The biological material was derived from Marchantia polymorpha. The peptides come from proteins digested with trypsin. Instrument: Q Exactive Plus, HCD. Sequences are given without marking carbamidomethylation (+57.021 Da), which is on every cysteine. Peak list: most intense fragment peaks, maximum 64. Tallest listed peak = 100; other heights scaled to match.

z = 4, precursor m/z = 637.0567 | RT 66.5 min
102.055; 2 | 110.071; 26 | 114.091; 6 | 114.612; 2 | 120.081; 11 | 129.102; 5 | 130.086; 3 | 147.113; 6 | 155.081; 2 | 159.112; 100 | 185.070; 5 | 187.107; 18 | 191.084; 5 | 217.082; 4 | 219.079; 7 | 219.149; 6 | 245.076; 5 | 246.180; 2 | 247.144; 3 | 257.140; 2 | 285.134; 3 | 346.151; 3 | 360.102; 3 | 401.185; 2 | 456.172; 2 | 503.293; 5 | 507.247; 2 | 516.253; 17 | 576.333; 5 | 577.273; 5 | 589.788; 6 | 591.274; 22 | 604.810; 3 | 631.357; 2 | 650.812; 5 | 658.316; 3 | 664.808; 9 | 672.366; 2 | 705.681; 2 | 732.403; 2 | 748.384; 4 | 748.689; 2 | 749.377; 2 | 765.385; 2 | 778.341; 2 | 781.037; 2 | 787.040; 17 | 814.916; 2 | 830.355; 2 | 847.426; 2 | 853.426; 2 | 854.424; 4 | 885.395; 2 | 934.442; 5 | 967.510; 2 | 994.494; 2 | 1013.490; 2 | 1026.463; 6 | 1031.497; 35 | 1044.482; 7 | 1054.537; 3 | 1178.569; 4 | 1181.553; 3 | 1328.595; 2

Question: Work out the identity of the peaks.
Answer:
a2: 159.112
y10: 1031.497
immonium H: 110.071
b2: 187.107
y21^3+: 787.040
y10^2+: 516.253
immonium F: 120.081
y1: 147.113
y11^2+: 589.788
internal DE: 245.076
y9: 934.442
y1-H2O: 129.102
y5: 576.333
internal DT: 217.082
y11: 1178.569
y7: 748.384
y1-NH3: 130.086
internal HF: 285.134
y12^2+: 658.316
internal DED: 360.102
y15^2+: 814.916
internal PG: 155.081
y10-H2O: 1013.490
y19^3+: 705.681
y14^2+: 765.385
y20^3+: 748.689
immonium E: 102.055
y10-H2O^2+: 507.247
y2: 246.180
internal HF-CO: 257.140
internal PGEGD: 456.172

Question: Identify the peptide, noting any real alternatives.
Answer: SVDEDENKVTIHFPGEGDTQTVK
ID confidence: secure, 99%